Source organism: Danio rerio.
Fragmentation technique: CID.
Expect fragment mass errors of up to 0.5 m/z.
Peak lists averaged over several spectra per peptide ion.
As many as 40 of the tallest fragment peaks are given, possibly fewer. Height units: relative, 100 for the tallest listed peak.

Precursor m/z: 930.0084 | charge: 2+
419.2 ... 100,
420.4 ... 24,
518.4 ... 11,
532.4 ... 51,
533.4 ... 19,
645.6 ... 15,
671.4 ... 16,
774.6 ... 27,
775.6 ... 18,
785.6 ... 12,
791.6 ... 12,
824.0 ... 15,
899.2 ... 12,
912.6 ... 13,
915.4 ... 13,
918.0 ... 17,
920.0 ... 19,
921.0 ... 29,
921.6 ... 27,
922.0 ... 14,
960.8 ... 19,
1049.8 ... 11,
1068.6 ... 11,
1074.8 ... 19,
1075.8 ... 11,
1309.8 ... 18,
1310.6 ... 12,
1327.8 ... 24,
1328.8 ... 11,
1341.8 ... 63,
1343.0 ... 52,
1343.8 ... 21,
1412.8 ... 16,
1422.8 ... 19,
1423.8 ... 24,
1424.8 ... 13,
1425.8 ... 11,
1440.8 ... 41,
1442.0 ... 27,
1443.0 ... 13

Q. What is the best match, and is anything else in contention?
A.
1) VLSM(+15.99)APGLNSVEIIPFR (confidence 99%)

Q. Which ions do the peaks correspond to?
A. 419.2: y3 | 532.4: y4 | 645.6: y5 | 774.6: y6 | 960.8: y8 | 1074.8: y9 | 1341.8: y12 | 671.4: y12++ | 1412.8: y13 | 824.0: y15++ | 518.4: b5 | 785.6: b8 | 1327.8: b13 | 1440.8: b14 | 1068.6: b11-NH3 | 1309.8: b13-H2O | 1422.8: b14-H2O | 1423.8: b14-NH3 | 921.0: precursor-H2O++ | 420.4: y3 iso1 | 533.4: y4 iso1 | 1075.8: y9 iso1 | 1328.8: b13 iso1 | 1343.0: y12 iso1 | 1424.8: b14-NH3 iso1 | 1442.0: b14 iso1

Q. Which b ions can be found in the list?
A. b5, b8, b13 and b14.

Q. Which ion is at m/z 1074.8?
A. The peak at m/z 1074.8 comes from y9, that is, the last 9 residues (NSVEIIPFR), charge 1+.